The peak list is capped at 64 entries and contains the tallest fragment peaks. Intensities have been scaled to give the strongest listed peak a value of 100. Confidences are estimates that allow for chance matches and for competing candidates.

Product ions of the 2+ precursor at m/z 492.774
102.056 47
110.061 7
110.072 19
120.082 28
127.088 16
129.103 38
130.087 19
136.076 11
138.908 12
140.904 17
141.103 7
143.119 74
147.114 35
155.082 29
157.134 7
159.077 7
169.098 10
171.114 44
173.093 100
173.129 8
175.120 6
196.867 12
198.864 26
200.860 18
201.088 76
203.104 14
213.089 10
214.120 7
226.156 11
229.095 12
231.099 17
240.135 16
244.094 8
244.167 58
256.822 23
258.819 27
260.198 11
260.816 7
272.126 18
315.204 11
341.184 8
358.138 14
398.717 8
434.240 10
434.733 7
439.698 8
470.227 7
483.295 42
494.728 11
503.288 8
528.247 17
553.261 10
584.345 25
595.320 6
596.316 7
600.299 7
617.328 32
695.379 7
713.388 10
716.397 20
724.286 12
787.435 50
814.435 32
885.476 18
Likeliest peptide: VATETPAAPK (confident, 99%)
PTMs: none
Molecular formula: C43H73N11O15
Calculated mass: 983.5288 Da
Bond coverage: 8 of 9
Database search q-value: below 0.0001
Order not shown by the fragments: P6-A7
Fragment annotation: a2 (143.119), y2 (244.167), Imm-E (102.056), b2 (171.114), y5 (483.295), y1-H2O (129.103), y1 (147.114), y8 (814.435), y6 (584.345), y1-NH3 (130.087), y9 (885.476), PAA internal (240.135), y2-H2O (226.156), y3 (315.204), y7 (713.388), y8-H2O 2+ (398.717), TPAA internal (341.184), y7-H2O (695.379)

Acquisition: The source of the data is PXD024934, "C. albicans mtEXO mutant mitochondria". Source species: Candida albicans. Sample conditions: material: isolated mitochondria; extract: FASP trypsin digest. The digest was prepared with trypsin. The measurements used LTQ Orbitrap Elite as the mass spectrometer and HCD for fragmentation.